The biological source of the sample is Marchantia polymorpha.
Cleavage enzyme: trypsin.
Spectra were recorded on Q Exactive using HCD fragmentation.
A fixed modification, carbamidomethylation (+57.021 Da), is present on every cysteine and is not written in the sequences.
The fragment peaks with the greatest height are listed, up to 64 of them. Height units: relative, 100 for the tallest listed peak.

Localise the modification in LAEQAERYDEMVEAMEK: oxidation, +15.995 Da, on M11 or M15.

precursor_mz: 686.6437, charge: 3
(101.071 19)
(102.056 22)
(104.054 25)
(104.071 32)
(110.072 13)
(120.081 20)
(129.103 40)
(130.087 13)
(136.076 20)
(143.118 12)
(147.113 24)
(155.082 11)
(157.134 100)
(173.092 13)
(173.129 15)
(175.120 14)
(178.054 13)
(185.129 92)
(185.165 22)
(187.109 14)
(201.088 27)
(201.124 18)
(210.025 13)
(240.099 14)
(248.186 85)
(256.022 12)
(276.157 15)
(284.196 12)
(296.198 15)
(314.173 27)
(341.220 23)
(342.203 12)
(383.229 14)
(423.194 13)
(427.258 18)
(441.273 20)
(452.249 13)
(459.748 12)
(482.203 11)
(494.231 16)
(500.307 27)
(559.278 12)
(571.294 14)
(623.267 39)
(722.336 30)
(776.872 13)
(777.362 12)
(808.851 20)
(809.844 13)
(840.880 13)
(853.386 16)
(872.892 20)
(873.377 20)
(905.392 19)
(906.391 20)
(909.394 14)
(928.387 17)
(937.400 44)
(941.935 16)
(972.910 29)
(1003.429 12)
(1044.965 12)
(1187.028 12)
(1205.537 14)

y4 at 494.231, y5 at 623.267 and y6 at 722.336: consistent with M15, not with M11. The modification sits at M15, so the peptide is LAEQAERYDEMVEAM[Oxidation]EK.

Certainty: 99%
Explained peaks: y1 (147.113), y2 (276.157), y3 (423.194), y4 (494.231), y5 (623.267), y6 (722.336), y7 (853.386), y13++ (808.851), y14++ (872.892), y15++ (937.400), y16++ (972.910), b2 (185.129), b3 (314.173), b10 (1205.537), y1-H2O (129.103), y1-NH3 (130.087), y14-CH4SO++ (840.880), y15-H2O++ (928.387), b14-NH3++ (809.844), a2 (157.134), internal AE-CO (173.092), internal AE (201.088), imm(Q) (101.071), imm(E) (102.056), imm(M) (104.054), imm(Y) (136.076)